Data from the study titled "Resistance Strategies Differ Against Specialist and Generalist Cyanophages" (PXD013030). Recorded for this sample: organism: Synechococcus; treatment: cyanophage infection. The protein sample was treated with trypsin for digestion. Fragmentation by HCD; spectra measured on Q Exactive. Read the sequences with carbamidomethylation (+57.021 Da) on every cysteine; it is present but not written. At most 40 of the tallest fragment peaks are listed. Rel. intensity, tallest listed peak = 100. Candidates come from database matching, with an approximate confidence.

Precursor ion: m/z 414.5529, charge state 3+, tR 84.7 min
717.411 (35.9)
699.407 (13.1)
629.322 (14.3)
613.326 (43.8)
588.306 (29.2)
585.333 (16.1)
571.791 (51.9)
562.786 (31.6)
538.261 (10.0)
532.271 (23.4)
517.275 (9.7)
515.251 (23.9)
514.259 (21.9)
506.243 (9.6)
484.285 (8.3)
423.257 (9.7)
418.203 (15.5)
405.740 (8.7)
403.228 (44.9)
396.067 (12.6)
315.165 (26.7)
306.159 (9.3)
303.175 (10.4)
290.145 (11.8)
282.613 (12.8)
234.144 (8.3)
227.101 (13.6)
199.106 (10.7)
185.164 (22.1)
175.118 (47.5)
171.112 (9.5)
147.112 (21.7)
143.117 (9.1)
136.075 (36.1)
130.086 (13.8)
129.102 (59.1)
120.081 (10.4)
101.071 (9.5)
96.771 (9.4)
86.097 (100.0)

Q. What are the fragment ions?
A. 86.097 [immonium L/I]; 175.118 [y1+]; 185.164 [a2+]; 199.106 [int(EP-CO)]; 227.101 [int(EP)]; 290.145 [y2+]; 306.159 [y5-H2O++]; 315.165 [y5++]; 403.228 [y3+]; 484.285 [b4+]; 506.243 [y8-H2O++]; 514.259 [y4-H2O+]; 515.251 [y8++]; 532.271 [y4+]; 562.786 [y9-H2O++]; 571.791 [y9++]; 585.333 [a5+]; 613.326 [b5+]; 629.322 [y5+]

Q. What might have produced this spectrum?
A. VLRDEPELDR (0.99)

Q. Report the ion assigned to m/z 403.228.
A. m/z 403.228: y3+, the last 3 residues (LDR), charge 1+.